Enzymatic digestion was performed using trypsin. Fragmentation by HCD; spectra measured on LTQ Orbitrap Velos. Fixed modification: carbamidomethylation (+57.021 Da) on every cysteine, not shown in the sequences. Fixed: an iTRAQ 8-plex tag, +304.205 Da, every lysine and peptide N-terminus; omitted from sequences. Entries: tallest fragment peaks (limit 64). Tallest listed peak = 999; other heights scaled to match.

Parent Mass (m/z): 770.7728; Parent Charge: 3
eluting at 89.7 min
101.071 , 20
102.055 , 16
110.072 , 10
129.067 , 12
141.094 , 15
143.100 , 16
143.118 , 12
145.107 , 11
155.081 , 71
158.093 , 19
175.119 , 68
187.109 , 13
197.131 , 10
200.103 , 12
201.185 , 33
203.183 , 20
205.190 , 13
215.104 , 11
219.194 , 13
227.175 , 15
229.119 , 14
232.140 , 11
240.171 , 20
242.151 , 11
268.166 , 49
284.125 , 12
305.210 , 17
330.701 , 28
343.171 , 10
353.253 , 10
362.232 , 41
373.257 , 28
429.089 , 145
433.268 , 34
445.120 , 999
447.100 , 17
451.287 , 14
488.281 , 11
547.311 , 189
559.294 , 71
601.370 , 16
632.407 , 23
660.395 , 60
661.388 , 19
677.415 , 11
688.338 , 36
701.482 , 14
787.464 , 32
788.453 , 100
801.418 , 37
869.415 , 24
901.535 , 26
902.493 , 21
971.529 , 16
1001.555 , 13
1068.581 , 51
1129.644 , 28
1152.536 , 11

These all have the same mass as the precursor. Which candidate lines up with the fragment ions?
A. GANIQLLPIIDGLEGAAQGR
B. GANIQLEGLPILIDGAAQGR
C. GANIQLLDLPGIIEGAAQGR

C

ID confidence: 0.99
Peak annotations:
175.119 y1
232.140 y2
559.294 y6
688.338 y7
801.418 y8
971.529 y10
1068.581 y11
362.232 b1
433.268 b2
547.311 b3
660.395 b4
788.453 b5
901.535 b6
1129.644 b8
158.093 y1-NH3
343.171 y3-NH3
632.407 a4
200.103 internal GAA
268.166 internal LPG
101.071 imm(Q)
102.055 imm(E)
305.210 intact tag
661.388 b4 isotope